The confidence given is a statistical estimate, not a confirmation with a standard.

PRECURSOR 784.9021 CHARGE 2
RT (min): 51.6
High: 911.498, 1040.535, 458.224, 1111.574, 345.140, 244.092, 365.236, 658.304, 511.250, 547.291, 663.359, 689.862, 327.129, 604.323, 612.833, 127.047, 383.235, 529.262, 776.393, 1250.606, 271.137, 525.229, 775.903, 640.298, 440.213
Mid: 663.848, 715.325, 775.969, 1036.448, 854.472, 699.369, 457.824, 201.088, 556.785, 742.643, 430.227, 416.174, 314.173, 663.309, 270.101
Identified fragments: internal AE 201.088 | b3 244.092 | internal LAE 314.173 | b4-H2O 327.129 | b4 345.140 | y3 383.235 | a5 430.227 | b5-H2O 440.213 | b5 458.224 | b6-H2O 511.250 | b6 529.262 | y12-NH3++ 604.323 | y12++ 612.833 | b7-H2O 640.298 | b7 658.304 | y13++ 663.359 | b8 715.325 | y8 854.472 | y9 911.498 | y10 1040.535 | y11 1111.574
Candidates:
1. GDATLAEGAAESLHVK (0.90)
PTMs: none
Molecular formula: C66H109N19O25
Precursor error: +3.5 ppm
Share of listed intensity explained: 62%
Cleavages seen: 7 of 15
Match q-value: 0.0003
From protein: Fructose-bisphosphate aldolase (L484_013807, W9R450)
Position in protein: 339-354
Neutral mass: 1567.790 Da
Order not shown by the fragments: G1-A3, A9-L13, H14-K16

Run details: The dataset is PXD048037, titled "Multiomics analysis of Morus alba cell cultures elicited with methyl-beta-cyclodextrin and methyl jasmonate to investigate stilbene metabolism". The sample derives from Morus alba. Proteins were proteolysed with trypsin. Fragmentation by CID; spectra measured on 6550 iFunnel Q-TOF LC/MS.